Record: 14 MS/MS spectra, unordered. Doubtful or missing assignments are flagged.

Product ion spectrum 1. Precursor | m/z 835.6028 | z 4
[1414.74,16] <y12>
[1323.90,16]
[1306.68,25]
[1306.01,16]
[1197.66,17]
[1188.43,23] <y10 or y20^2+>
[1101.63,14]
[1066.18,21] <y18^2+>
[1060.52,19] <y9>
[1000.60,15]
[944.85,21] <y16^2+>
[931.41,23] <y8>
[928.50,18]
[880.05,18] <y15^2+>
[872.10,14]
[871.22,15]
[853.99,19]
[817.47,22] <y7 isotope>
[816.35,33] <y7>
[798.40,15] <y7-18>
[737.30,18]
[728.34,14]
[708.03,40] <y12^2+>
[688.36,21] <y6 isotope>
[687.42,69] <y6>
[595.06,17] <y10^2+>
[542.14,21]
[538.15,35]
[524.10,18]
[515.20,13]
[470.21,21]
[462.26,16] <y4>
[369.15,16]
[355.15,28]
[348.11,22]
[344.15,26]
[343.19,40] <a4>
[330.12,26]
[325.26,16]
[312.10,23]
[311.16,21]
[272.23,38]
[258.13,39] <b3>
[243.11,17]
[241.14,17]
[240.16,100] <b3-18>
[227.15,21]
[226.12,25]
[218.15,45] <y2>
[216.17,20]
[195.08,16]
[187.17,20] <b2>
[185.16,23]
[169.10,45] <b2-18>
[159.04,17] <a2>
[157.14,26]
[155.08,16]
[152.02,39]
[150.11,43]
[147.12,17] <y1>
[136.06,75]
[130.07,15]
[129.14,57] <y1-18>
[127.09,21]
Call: VSALAGPS[Phospho]SDDENEEESKPEKEDEPQEDAK
Certainty: 0.50
Could also be: VSALAGPSS[Phospho]DDENEEESKPEKEDEPQEDAK, 0.40; VSALAGPSSDDENEEES[Phospho]KPEKEDEPQEDAK, 0.05
Localization is not certain.

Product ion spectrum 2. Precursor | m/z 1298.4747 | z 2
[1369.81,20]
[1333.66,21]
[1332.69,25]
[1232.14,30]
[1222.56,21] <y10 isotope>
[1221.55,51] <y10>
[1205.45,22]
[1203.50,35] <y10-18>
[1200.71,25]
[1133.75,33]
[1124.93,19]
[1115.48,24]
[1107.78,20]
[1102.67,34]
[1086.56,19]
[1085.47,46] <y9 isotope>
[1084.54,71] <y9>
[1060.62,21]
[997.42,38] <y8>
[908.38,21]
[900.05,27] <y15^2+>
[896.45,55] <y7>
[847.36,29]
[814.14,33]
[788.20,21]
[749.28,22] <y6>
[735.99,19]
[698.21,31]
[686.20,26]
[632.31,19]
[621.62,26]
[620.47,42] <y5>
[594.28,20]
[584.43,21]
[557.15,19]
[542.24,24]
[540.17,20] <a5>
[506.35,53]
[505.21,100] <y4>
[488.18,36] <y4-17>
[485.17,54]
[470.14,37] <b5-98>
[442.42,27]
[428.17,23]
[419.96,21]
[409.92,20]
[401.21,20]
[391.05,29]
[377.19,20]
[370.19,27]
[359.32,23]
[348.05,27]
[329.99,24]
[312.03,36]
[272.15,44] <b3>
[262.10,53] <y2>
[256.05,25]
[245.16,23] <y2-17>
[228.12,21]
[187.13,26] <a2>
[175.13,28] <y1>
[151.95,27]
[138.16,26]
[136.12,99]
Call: DVGS[Phospho]ENDFADDEHSTFEDNESR via the M+1 peak
Certainty: 0.95
Formula: C101H144N29O50P
Calculated monoisotopic mass: 2593.9354 Da

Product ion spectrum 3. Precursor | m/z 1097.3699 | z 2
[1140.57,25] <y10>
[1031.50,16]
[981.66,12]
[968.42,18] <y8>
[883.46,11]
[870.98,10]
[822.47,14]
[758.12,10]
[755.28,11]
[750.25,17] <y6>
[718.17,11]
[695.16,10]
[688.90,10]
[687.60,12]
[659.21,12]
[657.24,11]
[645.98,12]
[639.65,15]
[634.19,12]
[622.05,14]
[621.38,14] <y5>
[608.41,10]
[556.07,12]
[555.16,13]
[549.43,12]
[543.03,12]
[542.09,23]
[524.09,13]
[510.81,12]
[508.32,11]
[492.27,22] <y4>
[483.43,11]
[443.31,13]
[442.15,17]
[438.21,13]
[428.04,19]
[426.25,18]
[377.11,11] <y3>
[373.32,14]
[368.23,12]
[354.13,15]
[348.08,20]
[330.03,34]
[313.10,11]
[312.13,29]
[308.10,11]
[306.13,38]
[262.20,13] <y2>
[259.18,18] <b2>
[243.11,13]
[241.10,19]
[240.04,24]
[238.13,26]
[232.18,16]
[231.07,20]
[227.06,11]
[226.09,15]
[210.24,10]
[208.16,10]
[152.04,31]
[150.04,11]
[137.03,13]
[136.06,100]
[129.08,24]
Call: EELEQQT[Phospho]DGDCDEEDDDK via the M+1 peak
Certainty: 0.98
Formula: C80H122N21O47PS
Calculated monoisotopic mass: 2191.7260 Da

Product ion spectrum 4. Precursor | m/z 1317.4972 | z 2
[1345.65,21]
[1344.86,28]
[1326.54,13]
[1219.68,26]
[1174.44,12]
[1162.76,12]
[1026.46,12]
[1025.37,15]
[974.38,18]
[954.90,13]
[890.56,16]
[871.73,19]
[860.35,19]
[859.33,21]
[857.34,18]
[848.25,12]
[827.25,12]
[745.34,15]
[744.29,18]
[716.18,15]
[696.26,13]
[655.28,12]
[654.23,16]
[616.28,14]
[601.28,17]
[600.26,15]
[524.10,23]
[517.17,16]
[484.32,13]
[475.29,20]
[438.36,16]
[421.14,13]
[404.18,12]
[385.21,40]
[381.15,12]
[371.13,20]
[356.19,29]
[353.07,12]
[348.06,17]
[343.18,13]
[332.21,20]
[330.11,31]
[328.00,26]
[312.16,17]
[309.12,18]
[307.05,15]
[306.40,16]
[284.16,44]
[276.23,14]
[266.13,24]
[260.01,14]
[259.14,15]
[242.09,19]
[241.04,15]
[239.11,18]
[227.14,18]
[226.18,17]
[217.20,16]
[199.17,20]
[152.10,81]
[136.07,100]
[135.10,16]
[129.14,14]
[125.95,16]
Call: no reliable match

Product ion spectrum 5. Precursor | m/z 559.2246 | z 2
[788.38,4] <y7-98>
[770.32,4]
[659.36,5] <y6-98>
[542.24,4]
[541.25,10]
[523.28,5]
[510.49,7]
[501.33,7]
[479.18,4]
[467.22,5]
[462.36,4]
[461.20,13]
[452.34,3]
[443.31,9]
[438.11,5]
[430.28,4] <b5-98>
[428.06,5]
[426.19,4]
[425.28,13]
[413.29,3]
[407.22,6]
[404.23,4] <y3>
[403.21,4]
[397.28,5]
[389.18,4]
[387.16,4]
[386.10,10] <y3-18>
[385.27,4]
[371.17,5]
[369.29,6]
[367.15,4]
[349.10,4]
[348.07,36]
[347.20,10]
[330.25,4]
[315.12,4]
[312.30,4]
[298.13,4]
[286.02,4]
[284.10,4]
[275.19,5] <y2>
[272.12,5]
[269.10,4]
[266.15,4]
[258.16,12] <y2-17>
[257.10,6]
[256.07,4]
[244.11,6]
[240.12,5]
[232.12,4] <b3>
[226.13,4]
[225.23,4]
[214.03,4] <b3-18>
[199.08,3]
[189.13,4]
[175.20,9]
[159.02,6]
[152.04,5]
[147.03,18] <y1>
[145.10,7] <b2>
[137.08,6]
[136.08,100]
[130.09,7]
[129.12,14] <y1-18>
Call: SGSES[Phospho]SVEQK
Certainty: 0.70
Could also be: SGSESS[Phospho]VEQK, 0.25
Localization is not certain.

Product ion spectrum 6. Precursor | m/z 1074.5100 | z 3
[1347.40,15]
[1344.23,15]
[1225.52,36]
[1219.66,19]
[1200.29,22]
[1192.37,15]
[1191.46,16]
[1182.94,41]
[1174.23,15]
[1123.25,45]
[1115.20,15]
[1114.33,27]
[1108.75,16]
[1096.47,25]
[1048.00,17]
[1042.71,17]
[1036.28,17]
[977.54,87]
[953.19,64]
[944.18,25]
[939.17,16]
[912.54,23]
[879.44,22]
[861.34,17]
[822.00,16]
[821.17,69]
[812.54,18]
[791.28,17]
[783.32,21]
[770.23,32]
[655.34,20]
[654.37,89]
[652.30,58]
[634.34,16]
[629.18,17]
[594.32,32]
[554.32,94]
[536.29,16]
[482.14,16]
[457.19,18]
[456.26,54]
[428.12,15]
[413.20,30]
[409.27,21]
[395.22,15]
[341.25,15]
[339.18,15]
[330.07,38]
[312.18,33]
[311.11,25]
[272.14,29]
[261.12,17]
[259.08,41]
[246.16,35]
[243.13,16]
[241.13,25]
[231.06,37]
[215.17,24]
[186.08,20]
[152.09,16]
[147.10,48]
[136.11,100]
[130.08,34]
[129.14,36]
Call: no reliable match

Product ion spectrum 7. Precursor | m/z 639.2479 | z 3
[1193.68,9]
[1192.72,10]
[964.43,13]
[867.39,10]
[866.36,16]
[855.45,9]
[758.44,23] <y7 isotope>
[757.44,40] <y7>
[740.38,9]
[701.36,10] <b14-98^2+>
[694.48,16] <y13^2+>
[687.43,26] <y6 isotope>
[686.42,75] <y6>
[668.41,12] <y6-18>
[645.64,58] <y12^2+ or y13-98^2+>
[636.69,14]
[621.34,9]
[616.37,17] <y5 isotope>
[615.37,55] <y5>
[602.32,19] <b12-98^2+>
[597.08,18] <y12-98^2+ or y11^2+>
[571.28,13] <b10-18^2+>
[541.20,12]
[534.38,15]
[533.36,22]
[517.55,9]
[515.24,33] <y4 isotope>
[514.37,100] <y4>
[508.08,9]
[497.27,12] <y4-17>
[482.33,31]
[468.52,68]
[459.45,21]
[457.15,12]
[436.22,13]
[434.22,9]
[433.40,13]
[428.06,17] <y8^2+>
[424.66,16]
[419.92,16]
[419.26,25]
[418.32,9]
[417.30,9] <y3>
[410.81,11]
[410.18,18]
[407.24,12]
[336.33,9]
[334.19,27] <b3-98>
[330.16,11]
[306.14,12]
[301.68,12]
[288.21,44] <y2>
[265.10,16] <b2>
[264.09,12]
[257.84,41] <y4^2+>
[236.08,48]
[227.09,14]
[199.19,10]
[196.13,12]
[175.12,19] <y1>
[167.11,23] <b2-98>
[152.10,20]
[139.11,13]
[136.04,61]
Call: S[Phospho]PS[Phospho]PPPDGS[Phospho]PAATPEIR
Certainty: 0.99
Formula: C72H117N20O35P3
Calculated monoisotopic mass: 1914.7203 Da

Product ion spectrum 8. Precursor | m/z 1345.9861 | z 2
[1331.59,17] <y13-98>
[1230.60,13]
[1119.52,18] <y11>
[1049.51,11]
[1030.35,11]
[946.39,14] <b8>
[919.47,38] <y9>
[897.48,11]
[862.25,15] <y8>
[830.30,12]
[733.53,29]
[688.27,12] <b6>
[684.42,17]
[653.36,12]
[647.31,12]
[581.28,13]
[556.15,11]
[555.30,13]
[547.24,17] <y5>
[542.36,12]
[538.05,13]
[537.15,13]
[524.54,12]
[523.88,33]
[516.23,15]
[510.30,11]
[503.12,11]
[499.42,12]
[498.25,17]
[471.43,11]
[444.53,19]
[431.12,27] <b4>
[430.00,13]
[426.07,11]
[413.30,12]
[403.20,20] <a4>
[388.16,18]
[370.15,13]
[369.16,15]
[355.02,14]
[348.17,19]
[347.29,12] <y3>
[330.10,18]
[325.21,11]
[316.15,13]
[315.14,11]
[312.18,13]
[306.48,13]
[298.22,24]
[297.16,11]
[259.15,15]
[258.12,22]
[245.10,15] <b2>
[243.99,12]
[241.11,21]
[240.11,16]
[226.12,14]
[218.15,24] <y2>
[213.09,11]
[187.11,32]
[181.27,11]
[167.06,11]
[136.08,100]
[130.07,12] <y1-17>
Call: DEGEQEEEEGET[Phospho]EAEGEGEEAEAK via the M+1 peak
Certainty: 0.99
Formula: C101H153N26O58P
Calculated monoisotopic mass: 2688.9560 Da

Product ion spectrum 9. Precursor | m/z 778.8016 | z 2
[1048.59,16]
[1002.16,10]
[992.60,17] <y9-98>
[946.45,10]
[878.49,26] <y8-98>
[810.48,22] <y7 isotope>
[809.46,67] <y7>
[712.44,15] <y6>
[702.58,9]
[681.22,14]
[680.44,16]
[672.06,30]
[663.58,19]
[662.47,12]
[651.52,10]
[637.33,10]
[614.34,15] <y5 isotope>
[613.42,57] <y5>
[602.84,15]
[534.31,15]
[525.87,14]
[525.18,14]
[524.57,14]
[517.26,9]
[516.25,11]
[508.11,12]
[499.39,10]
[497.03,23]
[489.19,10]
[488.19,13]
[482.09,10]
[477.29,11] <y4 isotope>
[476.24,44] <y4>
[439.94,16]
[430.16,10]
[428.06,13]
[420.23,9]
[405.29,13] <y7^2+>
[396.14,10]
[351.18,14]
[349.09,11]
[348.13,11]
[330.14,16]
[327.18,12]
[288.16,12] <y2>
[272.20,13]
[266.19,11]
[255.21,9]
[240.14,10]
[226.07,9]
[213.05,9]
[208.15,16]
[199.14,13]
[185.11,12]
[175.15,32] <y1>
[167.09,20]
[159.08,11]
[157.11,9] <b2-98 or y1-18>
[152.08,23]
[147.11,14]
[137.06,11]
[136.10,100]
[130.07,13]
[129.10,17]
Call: SS[Phospho]PDNS[Phospho]PVHGMLR
Certainty: 0.85
Could also be: S[Phospho]SPDNS[Phospho]PVHGMLR, 0.10
Localization is not certain.
Formula: C57H95N19O26P2S
Calculated monoisotopic mass: 1555.5892 Da

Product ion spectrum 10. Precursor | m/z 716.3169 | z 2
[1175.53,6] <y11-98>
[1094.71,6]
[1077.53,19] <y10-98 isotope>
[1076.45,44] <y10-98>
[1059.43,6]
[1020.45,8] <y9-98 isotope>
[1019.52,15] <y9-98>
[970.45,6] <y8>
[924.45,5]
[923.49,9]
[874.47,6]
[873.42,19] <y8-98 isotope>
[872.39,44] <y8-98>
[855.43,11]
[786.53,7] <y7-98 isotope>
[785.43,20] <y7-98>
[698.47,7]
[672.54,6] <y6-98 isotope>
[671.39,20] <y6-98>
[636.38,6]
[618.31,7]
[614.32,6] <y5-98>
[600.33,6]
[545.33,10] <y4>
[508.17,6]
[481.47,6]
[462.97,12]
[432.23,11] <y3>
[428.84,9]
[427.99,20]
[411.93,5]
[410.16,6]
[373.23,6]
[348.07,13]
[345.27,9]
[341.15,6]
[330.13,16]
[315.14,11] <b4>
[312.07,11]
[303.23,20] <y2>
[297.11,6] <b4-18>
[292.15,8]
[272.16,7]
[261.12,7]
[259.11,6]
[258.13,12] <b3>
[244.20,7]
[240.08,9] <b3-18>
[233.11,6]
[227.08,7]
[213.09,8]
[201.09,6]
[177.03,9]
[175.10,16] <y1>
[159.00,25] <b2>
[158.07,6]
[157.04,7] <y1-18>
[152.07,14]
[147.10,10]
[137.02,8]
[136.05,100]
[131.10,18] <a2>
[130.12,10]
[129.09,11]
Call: SAVGFSNGS[Phospho]LEQR
Certainty: 0.98
Formula: C56H91N18O24P
Calculated monoisotopic mass: 1430.6191 Da

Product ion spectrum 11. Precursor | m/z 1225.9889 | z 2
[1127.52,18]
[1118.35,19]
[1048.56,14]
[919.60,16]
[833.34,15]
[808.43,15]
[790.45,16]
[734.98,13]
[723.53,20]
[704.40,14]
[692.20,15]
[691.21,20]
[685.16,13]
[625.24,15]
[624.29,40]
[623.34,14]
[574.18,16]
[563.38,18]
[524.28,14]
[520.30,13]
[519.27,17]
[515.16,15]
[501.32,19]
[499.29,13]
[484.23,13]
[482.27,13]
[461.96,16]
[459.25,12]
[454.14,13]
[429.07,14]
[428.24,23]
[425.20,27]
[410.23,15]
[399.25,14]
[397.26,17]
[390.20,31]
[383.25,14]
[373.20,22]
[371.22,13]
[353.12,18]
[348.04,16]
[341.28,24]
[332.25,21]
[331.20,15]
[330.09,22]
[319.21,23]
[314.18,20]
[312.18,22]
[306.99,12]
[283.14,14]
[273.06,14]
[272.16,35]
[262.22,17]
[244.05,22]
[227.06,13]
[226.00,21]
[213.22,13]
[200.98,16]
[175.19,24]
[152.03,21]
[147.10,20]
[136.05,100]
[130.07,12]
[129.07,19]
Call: no confident match

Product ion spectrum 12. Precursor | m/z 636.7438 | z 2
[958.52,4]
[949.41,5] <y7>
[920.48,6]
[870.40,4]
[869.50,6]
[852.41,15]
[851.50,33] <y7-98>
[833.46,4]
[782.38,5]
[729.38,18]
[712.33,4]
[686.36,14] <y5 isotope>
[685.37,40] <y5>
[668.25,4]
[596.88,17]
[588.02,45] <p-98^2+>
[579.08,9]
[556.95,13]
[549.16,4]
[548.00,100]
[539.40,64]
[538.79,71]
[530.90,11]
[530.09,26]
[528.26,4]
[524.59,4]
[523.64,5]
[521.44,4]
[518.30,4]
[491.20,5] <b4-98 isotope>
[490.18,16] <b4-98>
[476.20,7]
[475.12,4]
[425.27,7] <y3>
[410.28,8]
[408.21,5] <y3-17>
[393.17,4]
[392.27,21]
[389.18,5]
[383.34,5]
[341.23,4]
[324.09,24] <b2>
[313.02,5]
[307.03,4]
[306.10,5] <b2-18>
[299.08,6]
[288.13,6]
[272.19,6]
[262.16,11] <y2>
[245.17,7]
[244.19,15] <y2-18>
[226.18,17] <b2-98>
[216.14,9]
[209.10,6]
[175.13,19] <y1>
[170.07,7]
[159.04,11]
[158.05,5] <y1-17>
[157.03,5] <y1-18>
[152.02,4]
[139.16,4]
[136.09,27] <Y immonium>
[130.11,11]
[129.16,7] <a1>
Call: RS[Phospho]PS[Phospho]PYYSR
Certainty: 0.85
Could also be: RS[Phospho]PSPY[Phospho]YSR, 0.10
Localization is not certain.
Formula: C49H75N15O21P2
Calculated monoisotopic mass: 1271.4737 Da

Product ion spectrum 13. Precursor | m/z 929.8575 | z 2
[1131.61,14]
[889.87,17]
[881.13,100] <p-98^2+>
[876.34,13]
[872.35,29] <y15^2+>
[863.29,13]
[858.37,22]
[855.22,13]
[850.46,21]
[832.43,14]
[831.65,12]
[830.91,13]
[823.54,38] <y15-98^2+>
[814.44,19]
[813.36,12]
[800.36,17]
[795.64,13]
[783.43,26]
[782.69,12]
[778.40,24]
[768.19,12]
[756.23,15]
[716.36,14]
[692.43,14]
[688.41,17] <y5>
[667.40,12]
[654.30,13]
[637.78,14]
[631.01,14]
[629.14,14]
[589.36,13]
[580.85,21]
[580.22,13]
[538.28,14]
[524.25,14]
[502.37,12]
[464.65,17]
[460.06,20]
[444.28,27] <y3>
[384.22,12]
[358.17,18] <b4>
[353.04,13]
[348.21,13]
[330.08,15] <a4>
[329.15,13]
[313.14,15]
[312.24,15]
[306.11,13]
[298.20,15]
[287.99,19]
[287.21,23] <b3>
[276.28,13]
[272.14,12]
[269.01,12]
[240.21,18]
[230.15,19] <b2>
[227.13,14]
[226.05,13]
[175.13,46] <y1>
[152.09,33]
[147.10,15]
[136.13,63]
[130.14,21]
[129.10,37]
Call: DNGAEDS[Phospho]GDTEDELRR
Certainty: 0.80
Could also be: DNGAEDSGDT[Phospho]EDELRR, 0.20
Localization is not certain.

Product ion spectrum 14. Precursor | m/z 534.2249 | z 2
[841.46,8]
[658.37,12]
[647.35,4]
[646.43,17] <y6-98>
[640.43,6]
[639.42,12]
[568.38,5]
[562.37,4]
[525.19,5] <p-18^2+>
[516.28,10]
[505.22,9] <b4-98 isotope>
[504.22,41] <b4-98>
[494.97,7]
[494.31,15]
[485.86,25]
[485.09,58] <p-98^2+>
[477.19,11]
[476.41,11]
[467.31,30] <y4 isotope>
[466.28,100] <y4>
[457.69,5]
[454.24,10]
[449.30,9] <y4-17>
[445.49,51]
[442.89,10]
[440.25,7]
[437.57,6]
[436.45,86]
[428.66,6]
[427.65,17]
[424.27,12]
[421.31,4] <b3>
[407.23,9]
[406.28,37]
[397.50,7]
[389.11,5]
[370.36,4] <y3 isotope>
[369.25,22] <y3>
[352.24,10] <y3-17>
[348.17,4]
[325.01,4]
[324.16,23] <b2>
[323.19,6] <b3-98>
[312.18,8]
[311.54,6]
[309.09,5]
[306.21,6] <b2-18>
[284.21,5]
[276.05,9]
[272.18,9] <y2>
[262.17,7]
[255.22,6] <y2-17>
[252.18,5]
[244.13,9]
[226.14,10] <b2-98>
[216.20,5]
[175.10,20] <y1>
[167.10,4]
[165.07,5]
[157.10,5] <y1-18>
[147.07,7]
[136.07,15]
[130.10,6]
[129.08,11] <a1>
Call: RS[Phospho]PT[Phospho]PPPR
Certainty: 0.99
Formula: C39H68N14O17P2
Calculated monoisotopic mass: 1066.4362 Da

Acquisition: The sample was sourced from Mus musculus. Data were collected on Orbitrap Fusion Lumos. MS2 resolution: low (0.5 m/z tolerance).